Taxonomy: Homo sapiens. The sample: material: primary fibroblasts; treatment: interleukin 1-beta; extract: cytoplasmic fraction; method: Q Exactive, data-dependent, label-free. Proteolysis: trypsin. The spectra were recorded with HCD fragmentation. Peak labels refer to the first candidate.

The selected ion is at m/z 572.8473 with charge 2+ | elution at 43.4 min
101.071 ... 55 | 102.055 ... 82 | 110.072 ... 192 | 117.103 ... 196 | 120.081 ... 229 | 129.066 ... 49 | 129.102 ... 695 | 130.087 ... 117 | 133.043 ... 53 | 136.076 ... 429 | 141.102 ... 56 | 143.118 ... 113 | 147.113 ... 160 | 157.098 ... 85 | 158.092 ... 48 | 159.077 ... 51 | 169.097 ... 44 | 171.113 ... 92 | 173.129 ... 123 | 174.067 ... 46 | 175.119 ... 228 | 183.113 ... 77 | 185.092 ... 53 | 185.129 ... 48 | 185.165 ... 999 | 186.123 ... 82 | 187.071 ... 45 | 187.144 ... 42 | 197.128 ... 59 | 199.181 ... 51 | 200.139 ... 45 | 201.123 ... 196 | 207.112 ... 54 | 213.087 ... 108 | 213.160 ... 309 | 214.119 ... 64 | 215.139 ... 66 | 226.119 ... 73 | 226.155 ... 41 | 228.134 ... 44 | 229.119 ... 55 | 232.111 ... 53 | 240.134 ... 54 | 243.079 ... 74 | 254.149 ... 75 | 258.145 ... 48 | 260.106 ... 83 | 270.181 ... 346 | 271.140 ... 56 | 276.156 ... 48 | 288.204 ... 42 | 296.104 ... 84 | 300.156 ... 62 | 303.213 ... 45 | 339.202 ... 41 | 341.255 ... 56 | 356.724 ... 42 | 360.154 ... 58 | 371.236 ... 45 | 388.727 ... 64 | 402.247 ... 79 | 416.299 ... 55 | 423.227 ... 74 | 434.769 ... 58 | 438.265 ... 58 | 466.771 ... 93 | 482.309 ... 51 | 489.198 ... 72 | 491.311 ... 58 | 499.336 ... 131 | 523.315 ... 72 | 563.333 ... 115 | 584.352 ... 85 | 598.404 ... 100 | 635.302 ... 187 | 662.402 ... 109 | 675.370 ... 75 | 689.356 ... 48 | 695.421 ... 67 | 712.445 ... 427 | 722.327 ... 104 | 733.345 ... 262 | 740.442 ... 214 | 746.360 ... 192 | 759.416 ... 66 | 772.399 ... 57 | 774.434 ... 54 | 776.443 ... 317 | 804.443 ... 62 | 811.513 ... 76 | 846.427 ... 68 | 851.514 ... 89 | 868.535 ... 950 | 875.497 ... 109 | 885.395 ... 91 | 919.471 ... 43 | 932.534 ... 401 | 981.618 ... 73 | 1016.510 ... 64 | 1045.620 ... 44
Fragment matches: 147.113: y1 +K, 303.213: y2 +R, 416.299: y3 +L, 563.333: y4 +M(ox), 662.402: y5 +V, 776.443: y6 +N, 388.727: y6²⁺, 438.265: y7²⁺ +V, 932.534: y8 +G, 466.771: y8²⁺, 1045.620: y9 +L, 523.315: y9²⁺, 213.160: b2 +VL, 270.181: b3 +G, 129.102: y1-H2O, 130.087: y1-NH3, 499.336: y4-CH4SO, 598.404: y5-CH4SO, 712.445: y6-CH4SO, 759.416: y6-NH3, 356.724: y6-CH4SO²⁺, 811.513: y7-CH4SO, 868.535: y8-CH4SO, 434.769: y8-CH4SO²⁺, 981.618: y9-CH4SO, 491.311: y9-CH4SO²⁺, 185.165: a2, 271.140: int GVN
Possible sequences:
1. VLGVNVM(ox)LRK (secure, 99%)
Molecular formula: C50H93N15O13S
Backbone bonds with an ion: 9 of 9
Protein match: Cellular retinoic acid-binding protein 2 (CRABP2, P29373)
Location: 22-31
Taxon: Homo sapiens